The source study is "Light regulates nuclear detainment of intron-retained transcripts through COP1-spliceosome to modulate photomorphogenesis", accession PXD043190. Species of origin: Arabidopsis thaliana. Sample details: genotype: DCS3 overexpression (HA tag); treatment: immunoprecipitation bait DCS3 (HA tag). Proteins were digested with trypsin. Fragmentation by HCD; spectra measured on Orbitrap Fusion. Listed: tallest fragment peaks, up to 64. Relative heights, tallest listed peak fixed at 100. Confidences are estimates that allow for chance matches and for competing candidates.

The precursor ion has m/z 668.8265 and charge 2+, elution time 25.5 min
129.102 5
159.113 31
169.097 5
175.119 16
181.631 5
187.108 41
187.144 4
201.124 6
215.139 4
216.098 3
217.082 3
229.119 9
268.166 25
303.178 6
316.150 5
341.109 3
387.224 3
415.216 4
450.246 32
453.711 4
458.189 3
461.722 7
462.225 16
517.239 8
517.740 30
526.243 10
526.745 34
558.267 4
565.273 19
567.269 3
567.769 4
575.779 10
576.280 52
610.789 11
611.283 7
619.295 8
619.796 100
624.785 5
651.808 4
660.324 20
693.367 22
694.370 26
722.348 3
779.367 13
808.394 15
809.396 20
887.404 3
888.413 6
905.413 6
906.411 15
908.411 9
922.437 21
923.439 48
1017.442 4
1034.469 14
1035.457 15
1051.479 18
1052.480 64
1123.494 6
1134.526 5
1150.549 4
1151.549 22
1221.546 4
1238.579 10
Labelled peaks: 175.119 y1 | 303.178 y2 | 450.246 y3 | 565.273 y4 | 693.367 y5 | 808.394 y6 | 922.437 y7 | 461.722 y7²⁺ | 1051.479 y8 | 526.243 y8²⁺ | 1150.549 y9 | 575.779 y9²⁺ | 619.295 y10²⁺ | 187.108 b2 | 415.216 b4 | 887.404 b8 | 1034.469 b9 | 517.740 b9²⁺ | 905.413 y7-NH3 | 517.239 y8-H2O²⁺ | 567.269 y9-NH3²⁺ | 169.097 b2-H2O | 268.166 b3-H2O | 1017.442 b9-NH3 | 159.113 a2 | 387.224 a4 | 201.124 int(VE-CO) | 229.119 int(VE) | 316.150 int(SVE) | 458.189 int(VEND) | 567.769 y9-NH3²⁺ isotope
Sequence: VSVENDKDFQR (confidence 99%)
Calculated mass: 1335.6419 Da
Precursor mass error: -2.6 ppm
Precursor neutral mass: 1335.638 Da
Order not shown by the fragments: none